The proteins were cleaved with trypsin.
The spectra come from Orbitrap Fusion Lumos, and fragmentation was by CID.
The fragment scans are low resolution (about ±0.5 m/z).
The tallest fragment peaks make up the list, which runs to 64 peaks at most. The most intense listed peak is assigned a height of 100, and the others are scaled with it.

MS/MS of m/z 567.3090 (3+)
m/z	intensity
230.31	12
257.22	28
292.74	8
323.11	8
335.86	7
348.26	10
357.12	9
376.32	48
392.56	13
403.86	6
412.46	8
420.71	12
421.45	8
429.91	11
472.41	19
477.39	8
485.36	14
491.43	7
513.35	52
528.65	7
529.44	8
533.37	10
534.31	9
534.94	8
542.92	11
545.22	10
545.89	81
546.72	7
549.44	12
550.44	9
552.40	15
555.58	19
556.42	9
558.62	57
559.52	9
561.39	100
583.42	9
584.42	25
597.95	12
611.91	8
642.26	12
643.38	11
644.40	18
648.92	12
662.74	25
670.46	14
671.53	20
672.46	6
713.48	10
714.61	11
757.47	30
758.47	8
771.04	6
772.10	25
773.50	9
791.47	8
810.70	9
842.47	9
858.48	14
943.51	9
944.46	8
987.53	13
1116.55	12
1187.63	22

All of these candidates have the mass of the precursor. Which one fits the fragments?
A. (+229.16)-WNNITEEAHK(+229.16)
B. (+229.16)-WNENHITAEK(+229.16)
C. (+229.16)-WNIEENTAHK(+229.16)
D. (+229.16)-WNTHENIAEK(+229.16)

Option A: (+229.16)-WNNITEEAHK(+229.16). b and y ions that find a matching peak: 19 for A, 4 for B, 11 for C and 4 for D.

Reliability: 99%
Peak labels: 257.22: y2++, 292.74: y3++, 376.32: y1+, 429.91: b5++, 472.41: y6++, 485.36: b6-H2O++, 513.35: y2+, 528.65: y7++, 558.62: b7++, 561.39: precursor-H2O+++, 584.42: y3+, 644.40: b3+, 662.74: b9++, 713.48: y4+, 757.47: b4+, 758.47: b4+ isotope, 842.47: y5+, 858.48: b5+, 943.51: y6+, 987.53: b6+, 1116.55: b7+, 1187.63: b8+